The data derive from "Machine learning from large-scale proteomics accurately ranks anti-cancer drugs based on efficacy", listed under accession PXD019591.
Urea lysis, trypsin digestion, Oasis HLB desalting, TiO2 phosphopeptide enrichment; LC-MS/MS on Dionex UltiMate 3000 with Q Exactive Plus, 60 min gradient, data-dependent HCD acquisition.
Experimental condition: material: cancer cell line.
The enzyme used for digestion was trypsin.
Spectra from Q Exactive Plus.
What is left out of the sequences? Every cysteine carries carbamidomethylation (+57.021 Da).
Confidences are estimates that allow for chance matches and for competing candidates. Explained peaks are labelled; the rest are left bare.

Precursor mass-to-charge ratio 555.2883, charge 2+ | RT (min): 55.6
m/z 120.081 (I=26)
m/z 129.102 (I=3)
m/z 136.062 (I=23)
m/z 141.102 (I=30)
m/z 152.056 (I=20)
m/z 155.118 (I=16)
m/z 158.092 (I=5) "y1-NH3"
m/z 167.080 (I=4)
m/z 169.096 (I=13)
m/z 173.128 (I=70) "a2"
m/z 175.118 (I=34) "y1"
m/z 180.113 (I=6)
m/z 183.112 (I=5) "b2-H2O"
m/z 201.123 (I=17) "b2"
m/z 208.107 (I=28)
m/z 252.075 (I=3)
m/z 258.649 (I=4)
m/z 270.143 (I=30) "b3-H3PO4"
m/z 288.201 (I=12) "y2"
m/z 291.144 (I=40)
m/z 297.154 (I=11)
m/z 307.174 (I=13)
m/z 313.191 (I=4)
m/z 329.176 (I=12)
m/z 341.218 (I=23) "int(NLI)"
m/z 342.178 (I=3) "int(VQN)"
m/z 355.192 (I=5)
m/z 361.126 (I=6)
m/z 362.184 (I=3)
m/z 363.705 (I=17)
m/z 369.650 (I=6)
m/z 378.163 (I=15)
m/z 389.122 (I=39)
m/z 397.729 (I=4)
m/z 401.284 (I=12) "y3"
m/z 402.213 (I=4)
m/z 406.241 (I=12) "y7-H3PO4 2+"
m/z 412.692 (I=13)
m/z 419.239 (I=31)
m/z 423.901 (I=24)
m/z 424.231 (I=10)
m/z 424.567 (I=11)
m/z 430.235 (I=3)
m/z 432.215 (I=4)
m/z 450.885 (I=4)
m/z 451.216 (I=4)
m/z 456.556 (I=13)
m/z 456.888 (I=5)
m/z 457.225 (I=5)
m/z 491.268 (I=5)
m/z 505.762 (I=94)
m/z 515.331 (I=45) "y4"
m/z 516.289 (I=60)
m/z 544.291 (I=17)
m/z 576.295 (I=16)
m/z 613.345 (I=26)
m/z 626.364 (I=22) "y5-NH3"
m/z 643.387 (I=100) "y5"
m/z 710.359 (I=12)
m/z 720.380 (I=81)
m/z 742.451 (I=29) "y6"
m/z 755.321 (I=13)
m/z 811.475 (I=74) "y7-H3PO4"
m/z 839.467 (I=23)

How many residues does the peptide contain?
Its length is 9 residues.

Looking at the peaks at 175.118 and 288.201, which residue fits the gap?
With a residue mass of 113.084, leucine or isoleucine (L/I) matches the gap of 113.083.

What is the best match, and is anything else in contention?
SLS(ph)VQNLIR
Probability correct: 0.99

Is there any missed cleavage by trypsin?
Zero.